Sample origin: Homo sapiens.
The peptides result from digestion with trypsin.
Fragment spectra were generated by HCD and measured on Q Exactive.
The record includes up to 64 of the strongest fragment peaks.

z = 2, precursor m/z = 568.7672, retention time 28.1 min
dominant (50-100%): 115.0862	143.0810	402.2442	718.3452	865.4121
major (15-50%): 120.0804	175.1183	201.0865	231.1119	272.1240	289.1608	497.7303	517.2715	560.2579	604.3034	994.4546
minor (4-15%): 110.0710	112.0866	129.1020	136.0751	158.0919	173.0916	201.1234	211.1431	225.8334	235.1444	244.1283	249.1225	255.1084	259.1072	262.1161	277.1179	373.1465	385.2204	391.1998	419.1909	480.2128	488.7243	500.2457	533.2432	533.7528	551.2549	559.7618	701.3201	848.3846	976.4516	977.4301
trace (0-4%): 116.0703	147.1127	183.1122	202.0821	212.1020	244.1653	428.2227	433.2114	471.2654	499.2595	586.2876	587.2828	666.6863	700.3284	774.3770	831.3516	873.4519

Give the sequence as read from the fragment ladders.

Taking the precursor at m/z 568.7672 with its charge of 2+, we get a neutral mass of 1135.520 Da.

The y ladder begins at 19.018 (water plus a proton) and is read from the C-terminus:
y1 175.1183: +156.1005 = R
y2 289.1608: +114.0425 = N
y3 402.2442: +113.0834 = L/I
y4 517.2715: +115.0273 = perhaps D
y5 604.3034: +87.0319 = S
y6 718.3452: +114.0418 = N
y7 865.4121: +147.0669 = F
y8 994.4546: +129.0425 = E
Gap from the last y ion to MH+: 142.07 = perhaps A + A

Stepping through the b ions from the N-terminus, beginning from a proton (1.007):
b2 143.0810: +142.0737 = perhaps A + A
b3 272.1240: +129.0430 = E
b4 419.1909: +147.0669 = F

From these steps alone: [142.0737 Da]EFNS[115.0273 Da]LNR. Each L may be isoleucine.

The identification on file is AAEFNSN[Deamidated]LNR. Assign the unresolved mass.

Gap 142.0737 -> AA (142.074)
Gap 115.0273 -> N[Deamidated] (115.027)
Calculated mass 1135.526 Da; observed 1135.520 Da.

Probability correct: 0.98
Ions assigned: 112.0866 [immonium R-NH3]; 115.0862 [a2]; 120.0804 [immonium F]; 143.0810 [b2]; 158.0919 [y1-NH3]; 173.0916 [internal AE-CO]; 175.1183 [y1]; 201.0865 [internal AE]; 202.0821 [internal NS]; 244.1283 [a3]; 249.1225 [internal EF-CO]; 259.1072 [internal EF-H2O]; 262.1161 [internal FN]; 272.1240 [b3]; 277.1179 [internal EF]; 289.1608 [y2]; 385.2204 [y3-NH3]; 402.2442 [y3]; 419.1909 [b4]; 433.2114 [y7^2]; 488.7243 [y8-H2O^2]; 497.7303 [y8^2]; 499.2595 [y4-H2O]; 500.2457 [y4-NH3]; 517.2715 [y4]; 559.7618 [p-H2O^2]; 560.2579 [p-NH3^2]; 586.2876 [y5-H2O]; 604.3034 [y5]; 700.3284 [y6-H2O]; 701.3201 [y6-NH3]; 718.3452 [y6]; 831.3516 [b8-NH3]; 865.4121 [y7]; 976.4516 [y8-H2O]; 977.4301 [y8-NH3]; 994.4546 [y8]